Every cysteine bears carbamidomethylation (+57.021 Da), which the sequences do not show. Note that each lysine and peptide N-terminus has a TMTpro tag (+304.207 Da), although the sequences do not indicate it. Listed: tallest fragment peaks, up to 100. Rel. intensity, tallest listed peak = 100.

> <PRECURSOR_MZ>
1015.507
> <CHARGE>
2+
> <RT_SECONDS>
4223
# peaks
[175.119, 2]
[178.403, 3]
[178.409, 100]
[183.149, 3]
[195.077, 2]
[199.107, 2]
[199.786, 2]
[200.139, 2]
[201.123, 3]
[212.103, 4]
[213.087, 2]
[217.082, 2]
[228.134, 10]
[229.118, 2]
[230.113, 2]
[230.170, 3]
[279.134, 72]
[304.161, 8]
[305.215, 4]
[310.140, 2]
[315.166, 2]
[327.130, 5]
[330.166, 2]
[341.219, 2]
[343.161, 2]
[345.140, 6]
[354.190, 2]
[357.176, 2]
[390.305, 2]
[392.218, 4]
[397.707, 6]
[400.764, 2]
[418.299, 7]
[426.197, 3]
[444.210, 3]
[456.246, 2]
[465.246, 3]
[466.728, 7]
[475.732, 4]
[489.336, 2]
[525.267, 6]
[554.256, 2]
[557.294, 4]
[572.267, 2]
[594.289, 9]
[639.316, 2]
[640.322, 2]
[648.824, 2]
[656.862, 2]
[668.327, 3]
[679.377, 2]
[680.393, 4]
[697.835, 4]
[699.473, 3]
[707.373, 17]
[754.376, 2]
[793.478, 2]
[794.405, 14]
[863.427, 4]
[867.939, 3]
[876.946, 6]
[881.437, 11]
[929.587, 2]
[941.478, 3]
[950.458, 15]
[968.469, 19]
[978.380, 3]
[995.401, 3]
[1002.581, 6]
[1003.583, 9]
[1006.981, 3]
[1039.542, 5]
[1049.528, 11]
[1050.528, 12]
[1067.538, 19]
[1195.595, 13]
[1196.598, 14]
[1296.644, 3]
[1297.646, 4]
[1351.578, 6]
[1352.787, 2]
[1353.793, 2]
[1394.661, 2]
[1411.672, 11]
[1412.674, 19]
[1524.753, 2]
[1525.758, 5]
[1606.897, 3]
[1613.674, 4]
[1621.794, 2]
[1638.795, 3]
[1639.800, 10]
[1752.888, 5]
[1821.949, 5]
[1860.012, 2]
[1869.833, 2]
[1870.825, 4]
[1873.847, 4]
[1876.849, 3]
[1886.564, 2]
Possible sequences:
#1 CELSSSVQTDINLPY - 99%
From protein: Stress-70 protein, mitochondrial (HSPA9, P38646)
Protein positions: 317-331
Organism: Homo sapiens
Measured neutral mass: 2028.999 Da
Peptide ends: one end was not made by the enzyme
Residues the ladder does not order: P14-Y15
Marked peaks:
279.134 y2
392.218 y3
465.246 b1
594.289 b2
707.373 b3
794.405 b4
881.437 b5
968.469 b6
1067.538 b7
1195.595 b8
1296.644 b9
1411.672 b10
1524.753 b11
1638.795 b12
863.427 b5-H2O
950.458 b6-H2O
1049.528 b7-H2O
679.377 a3
1039.542 a7
315.166 internal SVQ
327.130 internal QTD-H2O
330.166 internal ELS
341.219 internal INL
343.161 internal DIN
345.140 internal QTD
444.210 internal VQTD
456.246 internal DINL
305.215 cleaved tag
1050.528 b7-H2O isotope
1196.598 b8 isotope
1297.646 b9 isotope

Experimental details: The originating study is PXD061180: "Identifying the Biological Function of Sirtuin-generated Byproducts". Sample: Homo sapiens. Sample details: strain: HCT116; material: cell lysate; extract: soluble fraction after 48-58 °C heat gradient; multiplexed treatments: water control, O-acetyl-ADP-ribose, ADP-ribose, nicotinamide, NAD, AMP (1 mM each). Proteolysis: trypsin. Instrument: Orbitrap Fusion Lumos, HCD.